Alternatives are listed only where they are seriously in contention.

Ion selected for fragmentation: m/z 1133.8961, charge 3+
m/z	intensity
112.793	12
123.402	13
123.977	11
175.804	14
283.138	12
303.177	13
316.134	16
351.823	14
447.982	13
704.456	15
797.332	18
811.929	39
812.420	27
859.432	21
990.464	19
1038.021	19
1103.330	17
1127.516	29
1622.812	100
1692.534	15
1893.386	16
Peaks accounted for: 303.18 -> y2, 316.13 -> SPM internal, 811.93 -> y14^2+, 990.46 -> y8, 1127.52 -> y9, 1622.81 -> y14
Top hit: IGEGMLADFVSQTSPMIPSIVVHCVNEIEQR
Probability: 60%
Also possible: anything else (40%)

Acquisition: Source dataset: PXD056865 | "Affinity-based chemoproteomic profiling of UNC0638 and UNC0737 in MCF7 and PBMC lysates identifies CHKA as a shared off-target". Species of origin: Homo sapiens. Sample details: strain: MCF7; material: whole cell lysate; extract: affinity pull-down on immobilised UNC0965 (biotinylated UNC0638). Protein digestion was performed with trypsin. The spectra were recorded on Q Exactive. Processing: isotope clusters collapsed and converted to charge 1; other peaks left as measured.